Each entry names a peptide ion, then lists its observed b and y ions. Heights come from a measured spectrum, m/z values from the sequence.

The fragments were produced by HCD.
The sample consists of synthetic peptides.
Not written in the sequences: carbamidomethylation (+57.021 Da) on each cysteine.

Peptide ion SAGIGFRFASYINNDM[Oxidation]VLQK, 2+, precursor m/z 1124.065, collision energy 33
147.113 21 y1
159.076 6 b2
216.098 25 b3
275.171 75 y2
329.182 20 b4
388.255 99 y3
487.324 25 y4
634.359 30 y5
689.373 17 b7
807.389 46 b15(2+)
836.441 23 b8
863.429 9 y7
880.907 44 b16(2+)
907.478 62 b9
977.472 12 y8
994.510 30 b10
1090.556 9 y9
1157.574 69 b11
1270.658 100 b12
1384.701 32 b13
1498.744 23 b14
1613.771 40 b15

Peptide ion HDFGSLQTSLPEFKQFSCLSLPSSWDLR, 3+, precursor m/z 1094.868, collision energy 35
175.119 29 y1
253.093 67 b2
288.203 100 y2
400.162 12 b3
403.230 5 y3
457.183 9 b4
544.215 13 b5
589.309 4 y4
657.299 17 b6
676.341 5 y5
763.373 5 y6
785.358 19 b7
858.423 3 b15(2+)
860.426 71 y7
886.405 6 b8
975.473 4 b17(2+)
1050.515 4 y17(2+)
1060.542 41 y9
1086.521 19 b10
1173.626 12 y10
1312.617 6 b12
1313.652 5 y22(2+)
1333.657 15 y11
1420.689 28 y12
1459.685 3 b13
1567.757 17 y13
1587.780 3 b14
1695.816 6 y14

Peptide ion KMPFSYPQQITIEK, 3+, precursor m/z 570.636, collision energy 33
147.113 22 y1
260.143 12 b2
276.155 29 y2
296.152 1 b5(2+)
377.683 1 b6(2+)
389.239 17 y3
426.210 4 b7(2+)
430.248 1 y7(2+)
478.774 100 y8(2+)
490.287 49 y4
504.264 8 b4
554.268 2 b9(2+)
560.306 7 y9(2+)
591.296 31 b5
603.371 46 y5
661.334 1 b11(2+)
717.876 2 b12(2+)
725.882 3 y12(2+)
731.430 54 y6
754.359 52 b6
791.403 1 y13(2+)
851.412 3 b7
859.488 24 y7
956.541 51 y8
979.471 8 b8
1107.529 4 b9
1119.604 2 y9
1206.636 3 y10
1353.705 1 y11

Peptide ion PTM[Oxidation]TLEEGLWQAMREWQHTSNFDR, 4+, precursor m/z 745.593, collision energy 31
175.119 85 y1
199.108 52 b2
346.143 21 b3
437.214 8 y3
438.702 35 y7(2+)
447.191 24 b4
551.257 15 y4
560.275 19 b5
595.771 7 y9(2+)
638.289 72 y5
664.636 20 y15(3+)
689.317 14 b6
702.331 11 y16(3+)
721.338 36 y17(3+)
738.342 12 y11(2+)
739.337 89 y6
764.352 26 y18(3+)
781.361 5 b19(3+)
803.863 30 y12(2+)
807.366 33 y19(3+)
818.360 6 b7
839.381 82 y13(2+)
845.061 17 y20(3+)
875.382 18 b8
876.396 61 y7
878.743 17 y21(3+)
897.409 8 b22(3+)
903.410 89 y14(2+)
927.755 7 y22(3+)
961.438 11 y23(3+)
988.456 38 b16(2+)
988.466 38 b9
996.450 100 y15(2+)
1004.454 7 y8
1052.485 7 b17(2+)
1052.992 12 y16(2+)
1081.503 52 y17(2+)
1146.024 30 y18(2+)
1210.545 42 y19(2+)
1267.088 18 y20(2+)
1317.611 10 y21(2+)

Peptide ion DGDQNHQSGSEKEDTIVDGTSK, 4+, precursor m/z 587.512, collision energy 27
147.113 12 y1
173.056 22 b2
234.145 11 y2
288.083 11 b3
303.658 14 y6(2+)
392.214 29 y4
489.239 8 y14(3+)
507.241 88 y5
606.309 100 y6
606.622 8 y17(3+)
644.636 25 y18(3+)
687.322 12 y19(3+)
719.393 11 y7
725.665 43 y20(3+)
733.354 21 y14(2+)
744.672 12 y21(3+)
776.870 16 y15(2+)
814.825 28 b15(2+)
840.900 9 y16(2+)
871.367 21 b16(2+)
935.468 8 y9
1064.511 8 y10

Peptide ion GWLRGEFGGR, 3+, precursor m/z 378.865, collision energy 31
175.119 6 y1
218.619 1 y4(2+)
232.140 2 y2
244.108 10 b2
289.162 11 y3
389.701 10 y7(2+)
436.230 10 y4
446.243 100 y8(2+)
513.293 1 b4
539.283 2 y9(2+)
565.273 1 y5
570.315 1 b5
622.294 16 y6
699.357 3 b6

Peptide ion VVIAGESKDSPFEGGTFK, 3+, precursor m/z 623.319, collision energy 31
147.113 9 y1
199.144 92 b2
294.181 10 y2
312.228 20 b3
383.265 5 b4
395.229 3 y3
441.721 7 y8(2+)
452.250 5 y4
485.237 1 y9(2+)
509.272 22 y5
569.329 1 b6
606.798 6 y11(2+)
638.314 11 y6
650.314 31 y12(2+)
714.836 5 y13(2+)
743.346 70 y14(2+)
778.865 95 y15(2+)
785.383 8 y7
835.407 100 y16(2+)
882.436 22 y8
884.941 10 y17(2+)
899.483 2 b9
969.468 16 y9
986.515 2 b10
1084.495 21 y10
1212.589 4 y11
1299.622 6 y12
1485.686 2 y14
1556.723 1 y15

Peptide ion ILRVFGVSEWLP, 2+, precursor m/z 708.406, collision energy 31
116.071 71 y1
227.175 2 b2
229.155 22 y2
383.277 3 b3
393.255 2 b7(2+)
436.771 2 b8(2+)
482.345 2 b4
501.293 6 b9(2+)
594.332 12 b10(2+)
629.413 5 b5
650.874 10 b11(2+)
686.435 3 b6
785.503 23 b7
872.535 8 b8
1001.578 100 b9
1187.657 65 b10
1300.741 42 b11

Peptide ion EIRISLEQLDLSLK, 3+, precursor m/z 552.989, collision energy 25
147.113 8 y1
243.134 9 b2
260.197 6 y2
288.174 1 y5(2+)
300.179 3 b5(2+)
344.716 10 y6(2+)
347.229 21 y3
356.721 4 b6(2+)
399.235 3 b3
408.745 12 y7(2+)
421.243 15 b7(2+)
460.313 24 y4
473.266 4 y8(2+)
485.272 16 b8(2+)
512.319 3 b4
529.808 2 y9(2+)
541.814 4 b9(2+)
575.340 97 y5
599.351 25 b5
629.866 1 y11(2+)
655.869 1 b11(2+)
688.424 100 y6
707.917 11 y12(2+)
712.435 45 b6
764.459 1 y13(2+)
816.483 64 y7
841.478 42 b7
945.525 15 y8
969.536 21 b8
1058.609 1 y9
1197.647 1 b10

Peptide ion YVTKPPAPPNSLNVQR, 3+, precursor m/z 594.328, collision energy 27
175.119 3 y1
263.139 24 b2
303.178 1 y2
315.190 1 y5(2+)
343.697 3 b6(2+)
358.706 1 y6(2+)
364.187 4 b3
379.216 2 b7(2+)
402.246 2 y3
427.742 7 b8(2+)
464.254 7 y8(2+)
476.269 1 b9(2+)
492.282 3 b4
512.780 100 y9(2+)
516.289 11 y4
533.290 1 b10(2+)
548.299 1 y10(2+)
576.806 1 b11(2+)
589.334 2 b5
596.825 1 y11(2+)
629.373 4 y5
633.348 1 b12(2+)
645.352 89 y12(2+)
686.387 1 b6
709.399 7 y13(2+)
716.405 8 y6
757.424 34 b7
759.923 64 y14(2+)
809.457 8 y15(2+)
830.448 9 y7
854.477 1 b8
927.501 29 y8
1024.553 5 y9
1065.573 1 b10
1095.591 1 y10
1152.605 1 b11
1192.643 2 y11
1289.696 2 y12

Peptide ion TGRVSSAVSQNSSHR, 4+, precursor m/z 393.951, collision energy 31
175.119 37 y1
312.178 37 y2
315.178 20 b3
399.210 37 y3
408.191 78 y7(2+)
457.726 27 y8(2+)
486.242 51 y4
588.310 31 b6
600.285 100 y5
659.347 73 b7
728.343 14 y6
815.375 42 y7

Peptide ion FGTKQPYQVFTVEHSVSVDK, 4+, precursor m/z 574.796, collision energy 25
147.113 11 y1
205.097 14 b2
262.140 4 y2
330.179 14 b6(2+)
386.203 9 y7(2+)
411.711 16 b7(2+)
416.547 9 y11(3+)
434.240 4 b4
448.240 6 y4
475.740 40 b8(2+)
500.259 11 y9(2+)
525.274 16 b9(2+)
550.783 41 y10(2+)
562.298 28 b5
578.961 14 y15(3+)
624.317 100 y11(2+)
634.341 10 y6
659.351 7 b6
664.346 14 y17(3+)
673.851 99 y12(2+)
698.029 33 y18(3+)
717.036 54 y19(3+)
717.357 62 b19(3+)
737.880 66 y13(2+)
771.400 9 y7
819.412 8 y14(2+)
822.414 17 b7
867.938 16 y15(2+)
900.442 9 y8
950.473 10 b8
1100.558 5 y10
1247.627 5 y11